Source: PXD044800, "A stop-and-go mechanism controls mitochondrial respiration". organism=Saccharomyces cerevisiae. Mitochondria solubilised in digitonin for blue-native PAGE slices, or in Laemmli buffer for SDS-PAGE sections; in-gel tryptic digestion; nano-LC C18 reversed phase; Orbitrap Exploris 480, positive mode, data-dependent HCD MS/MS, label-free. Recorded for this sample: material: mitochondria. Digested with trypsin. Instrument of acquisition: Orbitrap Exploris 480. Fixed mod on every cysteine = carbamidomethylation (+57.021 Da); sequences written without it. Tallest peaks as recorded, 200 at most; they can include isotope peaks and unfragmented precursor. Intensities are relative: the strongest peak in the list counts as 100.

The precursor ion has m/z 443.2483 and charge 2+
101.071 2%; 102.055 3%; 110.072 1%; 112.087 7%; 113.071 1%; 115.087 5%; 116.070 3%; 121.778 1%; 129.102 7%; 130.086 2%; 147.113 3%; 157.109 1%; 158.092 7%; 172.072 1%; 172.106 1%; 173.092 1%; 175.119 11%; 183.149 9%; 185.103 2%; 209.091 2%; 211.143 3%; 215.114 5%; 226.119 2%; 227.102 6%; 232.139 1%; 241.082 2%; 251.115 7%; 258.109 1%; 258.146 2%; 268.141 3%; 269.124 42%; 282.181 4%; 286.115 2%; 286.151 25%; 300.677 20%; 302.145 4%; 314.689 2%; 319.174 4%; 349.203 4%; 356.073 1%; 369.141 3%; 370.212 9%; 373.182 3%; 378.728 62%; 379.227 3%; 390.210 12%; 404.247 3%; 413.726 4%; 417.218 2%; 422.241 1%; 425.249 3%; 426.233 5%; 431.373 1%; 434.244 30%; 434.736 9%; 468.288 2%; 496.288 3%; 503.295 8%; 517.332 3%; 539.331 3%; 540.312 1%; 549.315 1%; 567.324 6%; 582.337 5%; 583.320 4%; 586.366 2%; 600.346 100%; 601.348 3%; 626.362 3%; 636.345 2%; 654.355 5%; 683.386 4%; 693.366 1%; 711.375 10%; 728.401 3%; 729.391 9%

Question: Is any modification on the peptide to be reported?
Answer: No.

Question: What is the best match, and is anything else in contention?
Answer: ERPIASGR
Probability: 99%
Also possible: nothing close

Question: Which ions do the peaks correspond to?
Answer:
  175.119 y1
  232.139 y2
  319.174 y3
  390.210 y4
  503.295 y5
  600.346 y6
  300.677 y6++
  378.728 y7++
  286.151 b2
  496.288 b4
  567.324 b5
  654.355 b6
  711.375 b7
  157.109 y1-H2O
  158.092 y1-NH3
  215.114 y2-NH3
  302.145 y3-NH3
  373.182 y4-NH3
  582.337 y6-H2O
  583.320 y6-NH3
  370.212 y7-NH3++
  268.141 b2-H2O
  269.124 b2-NH3
  549.315 b5-H2O
  636.345 b6-H2O
  693.366 b7-H2O
  102.055 a1
  539.331 a5
  626.362 a6
  683.386 a7
  434.244 precursor-H2O++
  434.736 precursor-NH3++
  183.149 int(PI-CO)
  211.143 int(PI)
  282.181 int(PIA)
  426.233 int(PIASG)
  112.087 imm. R-NH3
  379.227 y7++ isotope
  601.348 y6 isotope

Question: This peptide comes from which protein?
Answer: 4-hydroxybenzoate polyprenyltransferase, mitochondrial (COQ2, P32378), residues 158 to 165.

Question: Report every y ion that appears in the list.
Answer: y1, y2, y3, y4, y5, y6 and y7.

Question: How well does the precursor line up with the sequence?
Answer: Error -0.9 ppm vs. calculated m/z 443.2487.

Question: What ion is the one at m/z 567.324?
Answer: Identity of m/z 567.324: b5 - the first 5 residues (ERPIA), charge 1+.